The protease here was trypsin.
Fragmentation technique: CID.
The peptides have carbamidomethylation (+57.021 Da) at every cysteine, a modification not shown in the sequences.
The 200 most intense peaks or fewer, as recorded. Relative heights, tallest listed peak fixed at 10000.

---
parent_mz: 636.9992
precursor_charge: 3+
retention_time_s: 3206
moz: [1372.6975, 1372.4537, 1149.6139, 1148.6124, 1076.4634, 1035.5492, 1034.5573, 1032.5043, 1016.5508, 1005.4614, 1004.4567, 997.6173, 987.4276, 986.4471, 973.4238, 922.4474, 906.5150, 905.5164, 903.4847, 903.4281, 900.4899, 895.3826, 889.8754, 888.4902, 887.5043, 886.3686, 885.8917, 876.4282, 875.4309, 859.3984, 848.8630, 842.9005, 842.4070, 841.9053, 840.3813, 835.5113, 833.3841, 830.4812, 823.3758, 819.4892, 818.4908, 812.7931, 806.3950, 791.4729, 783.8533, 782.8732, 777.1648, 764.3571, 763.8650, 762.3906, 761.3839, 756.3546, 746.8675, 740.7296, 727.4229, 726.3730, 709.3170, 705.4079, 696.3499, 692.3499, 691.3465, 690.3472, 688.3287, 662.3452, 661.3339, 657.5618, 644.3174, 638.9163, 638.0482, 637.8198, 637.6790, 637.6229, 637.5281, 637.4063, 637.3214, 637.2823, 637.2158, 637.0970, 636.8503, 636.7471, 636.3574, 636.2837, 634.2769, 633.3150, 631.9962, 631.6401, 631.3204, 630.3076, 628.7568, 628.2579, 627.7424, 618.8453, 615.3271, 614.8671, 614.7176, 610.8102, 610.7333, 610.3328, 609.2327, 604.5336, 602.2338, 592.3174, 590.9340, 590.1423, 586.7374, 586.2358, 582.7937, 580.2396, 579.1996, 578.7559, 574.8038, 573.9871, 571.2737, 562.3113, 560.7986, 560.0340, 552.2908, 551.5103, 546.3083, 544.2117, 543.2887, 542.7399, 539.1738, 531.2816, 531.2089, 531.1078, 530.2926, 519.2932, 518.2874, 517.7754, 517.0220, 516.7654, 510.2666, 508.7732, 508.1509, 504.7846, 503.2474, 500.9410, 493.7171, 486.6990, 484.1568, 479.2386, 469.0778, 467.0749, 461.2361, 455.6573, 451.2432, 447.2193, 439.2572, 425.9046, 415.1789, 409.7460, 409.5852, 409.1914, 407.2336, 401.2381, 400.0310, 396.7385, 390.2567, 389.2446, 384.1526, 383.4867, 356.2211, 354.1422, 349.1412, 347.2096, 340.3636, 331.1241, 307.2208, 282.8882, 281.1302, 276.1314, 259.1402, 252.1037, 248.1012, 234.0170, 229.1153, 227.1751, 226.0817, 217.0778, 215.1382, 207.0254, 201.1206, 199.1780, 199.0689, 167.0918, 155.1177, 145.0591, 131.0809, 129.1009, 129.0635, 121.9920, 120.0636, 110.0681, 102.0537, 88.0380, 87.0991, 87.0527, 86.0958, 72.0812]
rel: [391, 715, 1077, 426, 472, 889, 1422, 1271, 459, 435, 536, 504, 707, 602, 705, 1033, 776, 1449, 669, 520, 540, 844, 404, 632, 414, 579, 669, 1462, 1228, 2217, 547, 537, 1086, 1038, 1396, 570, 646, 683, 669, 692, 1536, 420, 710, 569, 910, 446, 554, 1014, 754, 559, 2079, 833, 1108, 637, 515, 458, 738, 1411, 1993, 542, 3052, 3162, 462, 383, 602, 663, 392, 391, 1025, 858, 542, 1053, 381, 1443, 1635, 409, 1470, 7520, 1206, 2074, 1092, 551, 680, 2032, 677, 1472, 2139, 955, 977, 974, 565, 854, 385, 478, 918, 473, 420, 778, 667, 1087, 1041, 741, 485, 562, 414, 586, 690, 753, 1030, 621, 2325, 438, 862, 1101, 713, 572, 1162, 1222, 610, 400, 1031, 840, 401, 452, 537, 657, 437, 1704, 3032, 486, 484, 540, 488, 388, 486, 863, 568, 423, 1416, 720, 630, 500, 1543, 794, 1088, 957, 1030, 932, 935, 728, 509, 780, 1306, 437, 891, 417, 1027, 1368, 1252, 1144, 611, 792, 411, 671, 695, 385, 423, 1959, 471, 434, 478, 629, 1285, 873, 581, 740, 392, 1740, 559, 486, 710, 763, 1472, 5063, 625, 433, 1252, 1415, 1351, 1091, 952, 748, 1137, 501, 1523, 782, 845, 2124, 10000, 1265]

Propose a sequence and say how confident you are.
1. LLVGHGAGISENAGDELRT (prob. 0.99)

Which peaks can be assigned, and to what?
mz,ion
72.0812,Imm-V
86.0958,Imm-L/I
87.0991,Imm-L/I isotope
88.0380,Imm-D
102.0537,y1-H2O
110.0681,Imm-H
120.0636,y1
199.1780,a2
227.1751,b2
259.1402,y2-NH3
331.1241,internal SEN
389.2446,y3
409.7460,b9²⁺
415.1789,internal GDEL
508.7732,b11-H2O²⁺
517.7754,b11²⁺
518.2874,y4
519.2932,y4 isotope
574.8038,b12²⁺
610.3328,b13²⁺
631.3204,precursor-NH3³⁺
633.3150,y5
690.3472,y6
696.3499,b15²⁺
705.4079,b8
761.3839,y7
762.3906,y7 isotope
763.8650,y15²⁺
783.8533,y16-NH3²⁺
818.4908,b9
819.4892,b9 isotope
833.3841,y17-NH3²⁺
841.9053,y17²⁺
842.4070,y17²⁺ isotope
875.4309,y8
887.5043,b10-H2O
905.5164,b10
906.5150,b10 isotope
986.4471,y9-H2O
987.4276,y9-NH3
1004.4567,y9
1005.4614,y9 isotope
1016.5508,b11-H2O
1034.5573,b11
1148.6124,b12

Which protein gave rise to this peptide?
MBL fold metallo-hydrolase (C439_02602, M0J968), residues 196 to 214 (not unique: other genes encoding it, 1).